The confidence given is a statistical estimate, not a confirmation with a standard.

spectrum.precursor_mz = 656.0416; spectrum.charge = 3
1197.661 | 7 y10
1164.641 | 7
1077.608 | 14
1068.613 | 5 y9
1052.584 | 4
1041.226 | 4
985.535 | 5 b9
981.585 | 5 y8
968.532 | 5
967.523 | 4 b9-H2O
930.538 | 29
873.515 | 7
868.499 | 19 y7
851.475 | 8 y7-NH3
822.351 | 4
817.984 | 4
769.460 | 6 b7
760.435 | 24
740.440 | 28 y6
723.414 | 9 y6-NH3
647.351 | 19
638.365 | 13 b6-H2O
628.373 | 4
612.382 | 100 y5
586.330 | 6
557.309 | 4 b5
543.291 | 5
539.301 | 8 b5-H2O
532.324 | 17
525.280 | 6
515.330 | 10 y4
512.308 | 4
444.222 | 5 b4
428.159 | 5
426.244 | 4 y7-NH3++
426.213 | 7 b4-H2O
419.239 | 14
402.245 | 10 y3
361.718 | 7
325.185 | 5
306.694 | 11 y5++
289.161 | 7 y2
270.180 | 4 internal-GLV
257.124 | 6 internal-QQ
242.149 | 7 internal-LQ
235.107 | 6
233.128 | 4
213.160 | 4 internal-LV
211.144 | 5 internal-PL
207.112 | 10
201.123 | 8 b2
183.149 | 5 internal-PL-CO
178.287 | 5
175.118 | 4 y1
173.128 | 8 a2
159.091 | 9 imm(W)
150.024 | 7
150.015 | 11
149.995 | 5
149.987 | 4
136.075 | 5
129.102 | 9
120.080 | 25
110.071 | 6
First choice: LSWGLVLESLQQPLINR (confidence 0.99)
Modified residues: none | Chemical formula: C90H148N24O25 | Calculated mass: 1965.1047 Da | Mass error: -0.9 ppm | Share of listed intensity explained: 53% | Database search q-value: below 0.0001 | From protein: Sorting nexin-19 (SNX19, Q92543) | Position in protein: 933-949 | Measured neutral mass: 1965.103 Da | Order not shown by the fragments: L1-S2, W3-G4, V6-L7

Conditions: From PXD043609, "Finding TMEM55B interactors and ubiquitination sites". Sample source (organism): Homo sapiens. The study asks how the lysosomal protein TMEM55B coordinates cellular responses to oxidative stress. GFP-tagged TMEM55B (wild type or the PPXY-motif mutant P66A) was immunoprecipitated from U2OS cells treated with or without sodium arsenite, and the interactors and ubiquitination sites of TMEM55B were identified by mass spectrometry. Experimental condition: strain: U2OS; material: cells; genotype: overexpression of TMEM55B-GFP; extract: GFP immunoprecipitation, gel bands. The proteins underwent trypsin digestion. For these measurements the instrument was Orbitrap Fusion Lumos and fragmentation was done by HCD.